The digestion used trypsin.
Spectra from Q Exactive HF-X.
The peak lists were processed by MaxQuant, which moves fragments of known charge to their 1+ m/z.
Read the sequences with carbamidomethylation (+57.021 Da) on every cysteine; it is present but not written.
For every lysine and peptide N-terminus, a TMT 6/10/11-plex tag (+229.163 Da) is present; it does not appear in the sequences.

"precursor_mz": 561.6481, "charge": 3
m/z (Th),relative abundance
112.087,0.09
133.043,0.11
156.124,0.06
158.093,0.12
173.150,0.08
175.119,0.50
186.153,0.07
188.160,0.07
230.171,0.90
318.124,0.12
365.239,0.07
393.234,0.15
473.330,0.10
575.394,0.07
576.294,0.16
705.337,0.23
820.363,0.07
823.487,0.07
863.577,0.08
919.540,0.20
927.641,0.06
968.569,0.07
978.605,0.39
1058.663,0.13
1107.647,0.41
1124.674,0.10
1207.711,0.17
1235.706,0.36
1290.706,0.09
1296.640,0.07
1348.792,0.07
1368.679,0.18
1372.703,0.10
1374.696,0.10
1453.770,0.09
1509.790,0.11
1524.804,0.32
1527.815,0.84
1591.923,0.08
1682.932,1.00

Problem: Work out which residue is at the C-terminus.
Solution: Arginine, R.

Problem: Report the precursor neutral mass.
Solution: Multiplying (m/z − 1.00728) by 3 gives a neutral mass of 1681.922 Da.

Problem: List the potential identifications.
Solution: YLKDEQLCR
Confidence: 99%

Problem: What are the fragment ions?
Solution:
m/z 112.087: imm R-NH3
m/z 133.043: imm C(cam)
m/z 158.093: y1-NH3
m/z 175.119: y1
m/z 230.171: tag ion
m/z 318.124: y2-NH3
m/z 365.239: a1
m/z 393.234: b1
m/z 576.294: y4
m/z 705.337: y5
m/z 820.363: y6
m/z 863.577: b3
m/z 978.605: b4
m/z 1107.647: b5
m/z 1207.711: a6
m/z 1235.706: b6
m/z 1290.706: y8
m/z 1348.792: b7
m/z 1682.932: parent

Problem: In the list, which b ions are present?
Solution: b1, b3, b4, b5, b6 and b7.

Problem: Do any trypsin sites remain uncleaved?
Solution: 1, C-terminal to K3.

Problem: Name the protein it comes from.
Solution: Lysine-specific demethylase 9 (RSBN1, Q5VWQ0), residues 311 to 319.

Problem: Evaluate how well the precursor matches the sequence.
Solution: From the calculated m/z, 561.6482, an error of -0.1 ppm follows.